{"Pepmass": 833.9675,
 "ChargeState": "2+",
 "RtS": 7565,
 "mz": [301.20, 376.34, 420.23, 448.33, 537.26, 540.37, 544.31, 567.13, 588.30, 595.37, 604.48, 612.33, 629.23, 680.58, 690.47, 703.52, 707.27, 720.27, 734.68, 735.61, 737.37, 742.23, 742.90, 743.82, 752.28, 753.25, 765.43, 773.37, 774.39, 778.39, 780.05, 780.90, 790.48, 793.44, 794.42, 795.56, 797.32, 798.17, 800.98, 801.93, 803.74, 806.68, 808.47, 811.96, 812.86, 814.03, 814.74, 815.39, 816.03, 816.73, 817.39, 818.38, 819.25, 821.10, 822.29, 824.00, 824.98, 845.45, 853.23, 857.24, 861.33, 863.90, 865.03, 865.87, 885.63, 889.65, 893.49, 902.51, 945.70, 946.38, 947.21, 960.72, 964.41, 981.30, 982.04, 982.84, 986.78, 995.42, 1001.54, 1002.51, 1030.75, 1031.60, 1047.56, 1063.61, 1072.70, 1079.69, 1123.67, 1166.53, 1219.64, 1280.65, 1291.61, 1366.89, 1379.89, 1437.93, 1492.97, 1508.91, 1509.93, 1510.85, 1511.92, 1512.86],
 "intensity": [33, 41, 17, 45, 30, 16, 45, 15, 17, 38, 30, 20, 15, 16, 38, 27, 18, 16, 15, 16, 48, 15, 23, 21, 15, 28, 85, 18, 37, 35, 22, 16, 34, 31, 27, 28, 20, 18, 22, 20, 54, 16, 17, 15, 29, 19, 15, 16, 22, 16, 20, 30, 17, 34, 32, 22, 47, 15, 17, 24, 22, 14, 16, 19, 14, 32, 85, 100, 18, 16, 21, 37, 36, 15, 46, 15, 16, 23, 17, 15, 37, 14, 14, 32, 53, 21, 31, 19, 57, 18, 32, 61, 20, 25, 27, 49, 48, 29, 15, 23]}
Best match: (+229.16)-AFFK(+42.01)GAWSNVLR 0.99
PTMs: a TMT 6/10/11-plex tag on the N-terminus and acetylation on K4 | Molecular formula: C77[13C]4H120N19[15N]O18 | Precursor mass error: +0.6 ppm | Intensity explained: 30% | Backbone bonds with an ion: 11 of 11 | Residues whose order the peaks leave open: none
Fragment ions: 588.30 [y5], 774.39 [y6 +W], 845.45 [y7 +A], 902.51 [y8 +G], 1072.70 [y9 +K(+42.01)], 1219.64 [y10 +F], 1366.89 [y11 +F], 301.20 [b1 +(+229.16)-A], 448.33 [b2 +F], 595.37 [b3 +F], 765.43 [b4 +K(+42.01)], 893.49 [b6 +GA], 1079.69 [b7 +W], 1166.53 [b8 +S], 1280.65 [b9 +N], 690.47 [b10²⁺ +V], 1492.97 [b11 +L], 420.23 [a2], 824.98 [precursor-H2O²⁺]

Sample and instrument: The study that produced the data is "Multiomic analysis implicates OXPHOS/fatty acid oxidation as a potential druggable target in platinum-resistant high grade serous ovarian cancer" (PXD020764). Sample from Homo sapiens. Recorded for this sample: material: cells; health: high grade serous ovarian cancer; extract: acetyl-lysine peptide enrichment (acetylome); multiplexed conditions: cell line pairs (platinum-sensitive and resistant), carboplatin 8 h, 24 h or vehicle, plus bridge channel. Digestion: trypsin. Data were collected with CID fragmentation on Orbitrap Fusion. Fragment masses are of low resolution, good to about 0.5 m/z.